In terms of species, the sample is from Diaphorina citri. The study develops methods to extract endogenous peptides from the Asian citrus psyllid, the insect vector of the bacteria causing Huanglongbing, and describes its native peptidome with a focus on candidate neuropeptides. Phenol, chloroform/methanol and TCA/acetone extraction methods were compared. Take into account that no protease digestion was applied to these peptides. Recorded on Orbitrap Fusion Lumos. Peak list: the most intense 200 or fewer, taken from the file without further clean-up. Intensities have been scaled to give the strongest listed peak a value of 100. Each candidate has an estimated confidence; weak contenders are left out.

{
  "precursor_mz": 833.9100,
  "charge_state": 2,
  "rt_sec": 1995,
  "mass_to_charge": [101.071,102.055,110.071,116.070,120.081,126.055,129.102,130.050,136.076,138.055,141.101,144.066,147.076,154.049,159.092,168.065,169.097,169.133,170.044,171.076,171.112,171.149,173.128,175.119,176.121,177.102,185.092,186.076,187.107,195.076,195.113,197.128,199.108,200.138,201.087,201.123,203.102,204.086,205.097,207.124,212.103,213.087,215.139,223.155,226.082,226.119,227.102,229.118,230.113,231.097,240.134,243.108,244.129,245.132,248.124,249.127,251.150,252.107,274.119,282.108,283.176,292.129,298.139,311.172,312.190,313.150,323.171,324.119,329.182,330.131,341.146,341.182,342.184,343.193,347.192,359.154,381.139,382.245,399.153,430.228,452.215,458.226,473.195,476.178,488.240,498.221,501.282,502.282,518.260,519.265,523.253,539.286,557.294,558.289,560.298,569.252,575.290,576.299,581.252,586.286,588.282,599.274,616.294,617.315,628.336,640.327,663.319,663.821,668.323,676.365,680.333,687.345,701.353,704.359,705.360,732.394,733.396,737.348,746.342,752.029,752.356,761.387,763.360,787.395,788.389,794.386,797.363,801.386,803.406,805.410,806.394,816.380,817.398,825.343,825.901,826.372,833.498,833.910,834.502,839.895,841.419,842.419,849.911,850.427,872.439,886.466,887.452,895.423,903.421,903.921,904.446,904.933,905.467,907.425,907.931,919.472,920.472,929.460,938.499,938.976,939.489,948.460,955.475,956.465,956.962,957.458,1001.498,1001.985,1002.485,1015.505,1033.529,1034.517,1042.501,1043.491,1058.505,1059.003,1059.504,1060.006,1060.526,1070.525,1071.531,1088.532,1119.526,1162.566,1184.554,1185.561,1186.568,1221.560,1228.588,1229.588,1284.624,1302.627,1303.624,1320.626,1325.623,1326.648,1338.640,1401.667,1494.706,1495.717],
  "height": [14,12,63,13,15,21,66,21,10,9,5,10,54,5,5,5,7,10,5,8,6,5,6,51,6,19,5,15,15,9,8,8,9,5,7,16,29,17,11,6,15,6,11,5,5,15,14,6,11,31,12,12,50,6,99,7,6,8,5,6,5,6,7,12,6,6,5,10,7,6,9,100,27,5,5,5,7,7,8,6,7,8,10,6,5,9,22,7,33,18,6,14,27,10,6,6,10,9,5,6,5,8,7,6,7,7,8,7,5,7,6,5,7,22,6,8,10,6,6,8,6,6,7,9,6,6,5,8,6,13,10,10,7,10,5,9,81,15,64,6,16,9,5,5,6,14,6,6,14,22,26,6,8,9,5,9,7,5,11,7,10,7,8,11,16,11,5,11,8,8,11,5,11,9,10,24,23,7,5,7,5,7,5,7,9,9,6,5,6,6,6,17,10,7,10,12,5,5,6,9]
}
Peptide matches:
#1 DVDKVFTVEEGTVTQ (high)
Modified residues: none
Calculated mass: 1665.8097 Da
Precursor mass error: -2.6 ppm
Matched intensity: 22%
Cleavages seen: 10 of 14
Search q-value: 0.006
From protein: Facilitated trehalose transporter Tret1-like (LOC103507639, A0A1S4E9Z1)
Position in protein: 514-528
Species: Diaphorina citri
Residues the ladder does not order: D1-D3, V8-E9, G11-T12
Peak identities: 101.07 -> imm Q | 102.06 -> imm E | 120.08 -> imm F | 130.05 -> y1-NH3 | 147.08 -> y1 | 187.11 -> a2 | 230.11 -> y2-H2O | 231.10 -> y2-NH3 | 248.12 -> y2 | 249.13 -> y2 iso1 | 329.18 -> y3-H2O | 330.13 -> b3 | 347.19 -> y3 | 430.23 -> y4-H2O | 458.23 -> b4 | 488.24 -> y5-NH3 | 539.29 -> b5-H2O | 557.29 -> b5 | 616.29 -> y6-H2O | 676.37 -> a6 | 687.35 -> b6-NH3 | 701.35 -> b13-H2O++ | 704.36 -> b6 | 705.36 -> b6 iso1 | 752.36 -> b14-NH3++ | 787.40 -> b7-H2O | 805.41 -> b7 | 833.91 -> prec++ | 886.47 -> b8-H2O | 887.45 -> b8-NH3 | 1015.51 -> b9-H2O | 1033.53 -> b9 | 1162.57 -> b10 | 1302.63 -> b12-H2O | 1303.62 -> b12-H2O iso1 | 1320.63 -> b12